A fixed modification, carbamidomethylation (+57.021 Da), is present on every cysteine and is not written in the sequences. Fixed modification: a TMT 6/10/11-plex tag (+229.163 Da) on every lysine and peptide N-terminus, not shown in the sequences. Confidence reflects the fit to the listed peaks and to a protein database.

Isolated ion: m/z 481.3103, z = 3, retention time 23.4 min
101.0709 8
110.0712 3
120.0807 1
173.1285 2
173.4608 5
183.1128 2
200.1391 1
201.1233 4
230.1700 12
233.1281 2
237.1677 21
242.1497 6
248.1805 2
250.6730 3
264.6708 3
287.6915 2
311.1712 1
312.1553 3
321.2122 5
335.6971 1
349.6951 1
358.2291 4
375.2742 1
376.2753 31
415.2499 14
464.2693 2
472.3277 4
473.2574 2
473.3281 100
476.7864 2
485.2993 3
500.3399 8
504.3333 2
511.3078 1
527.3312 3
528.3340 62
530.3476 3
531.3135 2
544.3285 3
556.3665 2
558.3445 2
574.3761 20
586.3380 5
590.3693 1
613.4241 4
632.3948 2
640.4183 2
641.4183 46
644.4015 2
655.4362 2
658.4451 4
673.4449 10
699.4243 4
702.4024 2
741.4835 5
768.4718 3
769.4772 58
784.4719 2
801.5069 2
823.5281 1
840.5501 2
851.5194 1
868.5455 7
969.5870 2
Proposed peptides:
- QGLLQVTPK	99%
Formula: C60[13C]8H118N14[15N]2O17
Share of listed intensity explained: 84%
Bonds covered: 8 of 8
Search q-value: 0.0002
From protein: Chloride anion exchanger (SLC26A3, P40879)
Residues: 584-592
Taxon: Homo sapiens
Precursor neutral mass: 1440.909 Da
Order taken from the database: none
Peaks accounted for: 101.07: immonium Q, 173.13: int. VT-CO, 183.11: int. VT-H2O, 201.12: int. VT, 230.17: cleaved tag, 237.17: y2(2+), 242.15: int. LQ, 287.69: y3(2+), 358.23: b1, 376.28: y1, 415.25: b2, 473.33: y2, 500.34: a3, 511.31: b3-NH3, 528.33: b3, 556.37: y3-H2O, 574.38: y3, 613.42: a4, 641.42: b4, 655.44: y4-H2O, 673.44: y4, 741.48: a5, 769.48: b5, 784.47: y5-NH3, 801.51: y5, 840.55: a6, 851.52: b6-NH3, 868.55: b6, 969.59: b7

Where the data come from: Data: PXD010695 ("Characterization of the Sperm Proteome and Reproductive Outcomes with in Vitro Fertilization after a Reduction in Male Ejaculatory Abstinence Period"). This one is from Homo sapiens. The sample: material: sperm from semen; clinical group: normal. Proteolytic enzyme: trypsin. Instrument: Orbitrap Fusion (fragmentation by HCD).